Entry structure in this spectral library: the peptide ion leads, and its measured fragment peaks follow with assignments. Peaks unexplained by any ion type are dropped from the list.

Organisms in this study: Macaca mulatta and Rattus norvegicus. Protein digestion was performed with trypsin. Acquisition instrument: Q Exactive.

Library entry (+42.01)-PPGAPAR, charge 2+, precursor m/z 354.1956
<peaks>
mz:70.066 int:0.08 immonium P
mz:112.087 int:0.01 immonium R-17
mz:141.102 int:0.02 int. AP-28
mz:158.092 int:0.02 y1-17
mz:169.097 int:0.03 int. AP
mz:175.119 int:0.32 y1
mz:229.129 int:0.02 y2-17
mz:246.156 int:0.08 y2
mz:266.150 int:0.05 a3
mz:294.144 int:0.01 b3
mz:325.198 int:0.05 y3-18
mz:326.181 int:0.07 y3-17
mz:337.186 int:0.95 a4
mz:343.208 int:1.00 y3
mz:365.181 int:0.02 b4
mz:414.247 int:0.01 y4
</peaks>
Probability correct: 0.99

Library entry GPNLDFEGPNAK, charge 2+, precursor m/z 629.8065
<peaks>
mz:87.055 int:0.82 immonium N
mz:102.055 int:0.14 immonium E
mz:120.080 int:0.18 immonium F
mz:127.086 int:0.69 a2
mz:129.102 int:0.78 y1-18
mz:130.086 int:0.33 y1-17
mz:147.112 int:0.53 y1
mz:155.081 int:0.47 b2
mz:186.087 int:0.07 int. NA
mz:200.138 int:0.16 y2-18
mz:201.123 int:0.12 y2-17
mz:212.103 int:0.22 int. PN
mz:218.149 int:0.15 y2
mz:252.096 int:0.13 b3-17
mz:269.124 int:0.56 b3
mz:325.187 int:0.07 int. PNL
mz:354.213 int:0.39 a4
mz:382.206 int:0.14 b4
mz:429.243 int:0.32 y4
mz:469.238 int:0.07 y5-17
mz:480.209 int:0.17 b5-17
mz:486.265 int:1.00 y5
mz:597.297 int:0.13 y6-18
mz:615.306 int:0.33 y6
mz:762.376 int:0.73 y7
mz:877.400 int:0.93 y8
mz:990.484 int:0.43 y9
mz:1104.528 int:0.31 y10
</peaks>
Probability correct: 0.99